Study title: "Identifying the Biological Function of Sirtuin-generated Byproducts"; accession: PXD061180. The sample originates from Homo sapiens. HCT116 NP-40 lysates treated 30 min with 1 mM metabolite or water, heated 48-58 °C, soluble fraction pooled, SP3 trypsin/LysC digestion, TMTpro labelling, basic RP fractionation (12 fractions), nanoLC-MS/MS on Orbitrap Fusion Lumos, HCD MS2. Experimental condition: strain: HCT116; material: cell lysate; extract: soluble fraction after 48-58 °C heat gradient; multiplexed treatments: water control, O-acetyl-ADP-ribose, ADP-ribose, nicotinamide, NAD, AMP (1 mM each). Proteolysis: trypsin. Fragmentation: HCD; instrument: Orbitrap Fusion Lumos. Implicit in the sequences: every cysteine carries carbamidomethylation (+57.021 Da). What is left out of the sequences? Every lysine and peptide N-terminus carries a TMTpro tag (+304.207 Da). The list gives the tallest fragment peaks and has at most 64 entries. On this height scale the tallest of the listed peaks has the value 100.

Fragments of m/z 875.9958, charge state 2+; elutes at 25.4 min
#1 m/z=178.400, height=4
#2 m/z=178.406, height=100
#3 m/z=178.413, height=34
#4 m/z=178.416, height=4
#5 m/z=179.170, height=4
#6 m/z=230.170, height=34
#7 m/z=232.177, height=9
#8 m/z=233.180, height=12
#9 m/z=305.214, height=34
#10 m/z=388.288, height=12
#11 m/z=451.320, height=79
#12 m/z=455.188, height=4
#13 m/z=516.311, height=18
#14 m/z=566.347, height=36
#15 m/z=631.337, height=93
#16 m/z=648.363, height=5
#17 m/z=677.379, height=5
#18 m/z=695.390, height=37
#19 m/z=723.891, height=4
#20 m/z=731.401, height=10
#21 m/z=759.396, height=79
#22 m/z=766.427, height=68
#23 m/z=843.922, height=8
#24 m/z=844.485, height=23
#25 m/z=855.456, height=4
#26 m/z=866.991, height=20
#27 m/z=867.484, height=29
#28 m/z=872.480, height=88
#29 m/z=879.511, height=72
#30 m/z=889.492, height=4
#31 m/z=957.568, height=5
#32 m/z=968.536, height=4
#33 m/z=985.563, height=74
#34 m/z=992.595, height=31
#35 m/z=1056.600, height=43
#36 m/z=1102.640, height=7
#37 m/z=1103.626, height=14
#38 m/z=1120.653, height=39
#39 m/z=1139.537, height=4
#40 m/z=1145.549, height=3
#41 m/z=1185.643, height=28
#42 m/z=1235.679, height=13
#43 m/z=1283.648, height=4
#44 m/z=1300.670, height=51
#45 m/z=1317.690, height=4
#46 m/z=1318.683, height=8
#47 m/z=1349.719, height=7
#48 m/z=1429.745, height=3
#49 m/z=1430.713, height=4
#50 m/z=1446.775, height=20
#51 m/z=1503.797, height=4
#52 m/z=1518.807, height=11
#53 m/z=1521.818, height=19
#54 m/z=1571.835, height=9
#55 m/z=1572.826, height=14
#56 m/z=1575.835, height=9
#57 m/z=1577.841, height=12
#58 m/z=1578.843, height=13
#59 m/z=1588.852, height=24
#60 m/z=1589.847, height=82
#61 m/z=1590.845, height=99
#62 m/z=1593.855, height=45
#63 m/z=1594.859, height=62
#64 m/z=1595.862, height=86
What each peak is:
| m/z | ion |
|---|---|
| 451.32 | y1 +K |
| 566.35 | y2 +D |
| 695.39 | y3 +E |
| 766.43 | y4 +A |
| 879.51 | y5 +L |
| 992.60 | y6 +I |
| 1120.65 | y7 +Q |
| 1235.68 | y8 +D |
| 1349.72 | y9 +N |
| 516.31 | b2 +PN |
| 631.34 | b3 +D |
| 759.40 | b4 +Q |
| 872.48 | b5 +I |
| 985.56 | b6 +L |
| 1056.60 | b7 +A |
| 1185.64 | b8 +E |
| 1300.67 | b9 +D |
| 677.38 | y3-H2O |
| 1102.64 | y7-H2O |
| 1103.63 | y7-NH3 |
| 855.46 | b5-NH3 |
| 968.54 | b6-NH3 |
| 1283.65 | b9-NH3 |
| 731.40 | a4 |
| 844.49 | a5 |
| 957.57 | a6 |
| 866.99 | precursor-H2O++ |
| 867.48 | precursor-NH3++ |
| 305.21 | tag ion |
Putative peptide: PNDQILAEDK
Confidence: 0.99
Elemental formula: C64[13C]14H129N15[15N]4O25; Share of listed intensity explained: 57%; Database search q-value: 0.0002; Source protein: Adenosine kinase (ADK, P55263); Observed mass: 1749.977 Da